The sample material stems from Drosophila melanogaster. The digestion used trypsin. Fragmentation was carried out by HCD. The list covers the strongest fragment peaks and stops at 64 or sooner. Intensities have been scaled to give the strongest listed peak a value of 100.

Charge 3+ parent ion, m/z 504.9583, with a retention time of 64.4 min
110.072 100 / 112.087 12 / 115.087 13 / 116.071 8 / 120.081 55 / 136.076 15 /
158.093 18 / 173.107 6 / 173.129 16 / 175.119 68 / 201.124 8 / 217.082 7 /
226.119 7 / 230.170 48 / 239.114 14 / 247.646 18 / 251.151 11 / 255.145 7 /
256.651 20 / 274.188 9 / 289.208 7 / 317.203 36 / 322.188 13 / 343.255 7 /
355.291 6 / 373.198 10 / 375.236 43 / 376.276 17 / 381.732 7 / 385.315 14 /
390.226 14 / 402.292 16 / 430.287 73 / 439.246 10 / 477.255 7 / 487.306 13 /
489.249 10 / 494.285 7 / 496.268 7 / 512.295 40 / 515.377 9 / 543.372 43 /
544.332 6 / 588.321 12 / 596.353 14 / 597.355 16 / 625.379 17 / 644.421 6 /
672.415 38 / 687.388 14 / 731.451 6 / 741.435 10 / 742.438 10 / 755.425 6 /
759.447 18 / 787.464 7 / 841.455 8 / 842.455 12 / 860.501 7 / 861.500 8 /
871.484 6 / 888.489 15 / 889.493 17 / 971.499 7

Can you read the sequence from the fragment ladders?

With a charge of 3+, the precursor at m/z 504.9583 amounts to 1511.853 Da as a neutral molecule.

y series, read from the C-terminus, beginning at water plus a proton (19.018):
y1 175.119: +156.101 = R
y2 274.188: +99.069 = V
y3 375.236: +101.048 = T
y4 512.295: +137.059 = H
y5 625.379: +113.084 = L/I
y7 841.455: +216.076 = tentatively D + T, or E + S, order unknown
Last y -> MH+ (whole peptide): 671.41 = a gap (residues unknown)

b ladder (N-terminus first), start = proton (1.007):
b1 317.203: +316.196 = S with the terminal +229.16
b2 430.287: +113.084 = L/I
b3 543.372: +113.085 = L/I
b4 672.415: +129.043 = E
b5 759.447: +87.032 = S
b6 888.489: +129.042 = E

The peptide that matches is [TMT6plex]-SLLESELHTVR, with a calculated mass of 1511.851 Da. The mass differences alone cannot distinguish L from I.

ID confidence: 99%
Matched peaks: 175.12 = y1 | 274.19 = y2 | 375.24 = y3 | 512.30 = y4 | 256.65 = y4^2 | 625.38 = y5 | 841.46 = y7 | 317.20 = b1 | 430.29 = b2 | 543.37 = b3 | 672.42 = b4 | 759.45 = b5 | 888.49 = b6 | 158.09 = y1-17 | 494.29 = y4-18 | 247.65 = y4-18^2 | 741.44 = b5-18 | 289.21 = a1 | 402.29 = a2 | 515.38 = a3 | 644.42 = a4 | 731.45 = a5 | 860.50 = a6 | 173.13 = TV-28 internal | 201.12 = TV internal | 217.08 = ES internal | 239.11 = HT internal | 251.15 = LH internal | 110.07 = immonium H | 112.09 = immonium R-17 | 230.17 = intact tag